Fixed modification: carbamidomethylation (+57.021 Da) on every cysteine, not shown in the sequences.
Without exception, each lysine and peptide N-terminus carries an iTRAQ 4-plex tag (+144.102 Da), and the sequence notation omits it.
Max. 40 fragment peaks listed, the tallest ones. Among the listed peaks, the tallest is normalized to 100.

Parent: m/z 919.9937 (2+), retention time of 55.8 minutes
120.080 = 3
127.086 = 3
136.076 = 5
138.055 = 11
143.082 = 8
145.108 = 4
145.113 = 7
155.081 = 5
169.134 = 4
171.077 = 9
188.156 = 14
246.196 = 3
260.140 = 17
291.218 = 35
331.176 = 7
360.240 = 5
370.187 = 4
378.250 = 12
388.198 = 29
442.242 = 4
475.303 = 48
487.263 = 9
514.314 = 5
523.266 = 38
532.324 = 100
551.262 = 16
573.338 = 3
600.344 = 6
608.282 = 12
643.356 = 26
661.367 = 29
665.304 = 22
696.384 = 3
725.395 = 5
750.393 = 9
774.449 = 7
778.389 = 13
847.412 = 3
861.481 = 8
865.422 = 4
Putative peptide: DAGYGGLSLSIEGPSK
Certainty: secure
Competing matches: none
Mods: only the fixed ones | Formula: C75[13C]6H131N19[15N]2O27 | Theoretical neutral mass: 1837.9665 Da | Mass error: +3.4 ppm | Share of listed intensity explained: 83% | Bonds covered: 15 of 15
Fragment annotation: {"y4": 532.324, "y3": 475.303, "a4": 523.266, "y1": 291.218, "y5": 661.367, "b3": 388.198, "y5-H2O": 643.356, "b6": 665.304, "b1": 260.140, "b4": 551.262, "b7": 778.389, "y2": 378.250, "b5": 608.282, "a7": 750.393, "y7": 861.481, "y6": 774.449, "b2": 331.176, "immonium Y": 136.076, "y2-H2O": 360.240, "y4-H2O": 514.314, "int GP": 155.081, "b8": 865.422, "b3-H2O": 370.187, "b8-H2O": 847.412, "int GP-CO": 127.086}

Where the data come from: The origin of the sample is Homo sapiens. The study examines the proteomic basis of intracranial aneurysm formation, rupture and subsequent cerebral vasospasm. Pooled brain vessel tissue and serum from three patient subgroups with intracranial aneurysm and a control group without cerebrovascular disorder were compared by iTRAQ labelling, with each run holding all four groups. Sample details: material: brain vessel tissue; groups in itraq mix: control and three intracranial aneurysm subgroups (pooled). The protein sample was treated with trypsin for digestion. Spectra were recorded on LTQ Orbitrap using HCD fragmentation.